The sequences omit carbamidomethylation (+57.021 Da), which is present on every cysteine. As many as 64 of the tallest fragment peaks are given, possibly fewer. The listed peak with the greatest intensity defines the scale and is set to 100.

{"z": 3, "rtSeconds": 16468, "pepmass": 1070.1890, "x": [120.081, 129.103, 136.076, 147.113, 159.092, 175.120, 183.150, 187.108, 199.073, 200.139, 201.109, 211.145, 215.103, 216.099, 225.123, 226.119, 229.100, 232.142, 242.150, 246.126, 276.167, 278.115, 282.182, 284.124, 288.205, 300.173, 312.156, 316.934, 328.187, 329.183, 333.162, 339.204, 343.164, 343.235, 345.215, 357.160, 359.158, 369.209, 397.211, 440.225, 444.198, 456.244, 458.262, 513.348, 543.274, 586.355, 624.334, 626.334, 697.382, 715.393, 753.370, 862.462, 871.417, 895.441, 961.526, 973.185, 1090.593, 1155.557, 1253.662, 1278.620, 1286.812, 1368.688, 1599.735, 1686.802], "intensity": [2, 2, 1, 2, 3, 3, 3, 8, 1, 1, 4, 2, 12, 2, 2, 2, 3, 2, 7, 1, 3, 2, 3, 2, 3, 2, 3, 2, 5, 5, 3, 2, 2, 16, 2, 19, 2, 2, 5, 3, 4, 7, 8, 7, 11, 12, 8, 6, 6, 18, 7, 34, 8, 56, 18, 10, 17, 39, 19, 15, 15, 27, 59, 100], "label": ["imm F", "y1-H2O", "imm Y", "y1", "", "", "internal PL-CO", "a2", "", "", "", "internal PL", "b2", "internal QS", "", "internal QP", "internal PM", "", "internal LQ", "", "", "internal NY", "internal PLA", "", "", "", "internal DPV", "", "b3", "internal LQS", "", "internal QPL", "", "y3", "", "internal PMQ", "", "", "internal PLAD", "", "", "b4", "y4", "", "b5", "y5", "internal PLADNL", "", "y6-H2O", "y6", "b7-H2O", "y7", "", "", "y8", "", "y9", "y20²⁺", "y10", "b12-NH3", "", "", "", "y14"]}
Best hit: DVLQSPMQPLADNLSTMNYEVFEKDPVK (prob. 99%)
Modifications: none; Elemental formula: C141H222N34O47S2; Monoisotopic mass: 3207.5468 Da; Precursor mass error: -0.5 ppm; Bonds covered: 15 of 27; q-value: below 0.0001; Taxon: Toxoplasma gondii; Neutral mass: 3207.545 Da

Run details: The study's record names Homo sapiens and Toxoplasma gondii RH. Experimental condition: strain: RH AP2XII-1 mAID / AP2XI-2 mAID; material: infected human foreskin fibroblast cells; genotype: AP2XII-1 and AP2XI-2 conditional double knockdown (auxin-inducible degron); treatment: indole-3-acetic acid (AP2 depletion); time: 48 h; medium: DMEM with 10% fetal bovine serum. Protease: trypsin. MS instrument: Q Exactive HF.